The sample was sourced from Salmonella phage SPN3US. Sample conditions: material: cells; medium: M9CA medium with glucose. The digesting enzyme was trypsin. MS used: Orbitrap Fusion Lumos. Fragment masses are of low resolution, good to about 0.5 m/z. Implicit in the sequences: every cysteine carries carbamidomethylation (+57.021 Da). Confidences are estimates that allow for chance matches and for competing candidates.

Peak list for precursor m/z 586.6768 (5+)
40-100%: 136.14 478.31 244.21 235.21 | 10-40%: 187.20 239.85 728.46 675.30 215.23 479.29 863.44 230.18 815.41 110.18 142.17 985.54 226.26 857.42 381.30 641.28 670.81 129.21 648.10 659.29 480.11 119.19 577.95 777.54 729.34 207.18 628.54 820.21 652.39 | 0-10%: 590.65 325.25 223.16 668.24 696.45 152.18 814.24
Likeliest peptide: LTQEQM[Oxidation]DNFRQEVHGN[Deamidated]GLSSYPHPK [fair, 80%]
Fragment matches: 110.18 H immonium; 129.21 y1-H2O+; 136.14 Y immonium; 187.20 a2+; 215.23 b2+; 226.26 y2-H2O+; 239.85 y4++; 244.21 y2+; 325.25 b3-H2O+; 381.30 y3+; 478.31 y4+; 479.29 y4+ iso1; 641.28 y5+; 648.10 y12++; 668.24 b17+++; 728.46 y6+; 777.54 y20+++; 815.41 y7+; 820.21 y21+++; 863.44 y22+++; 985.54 y9+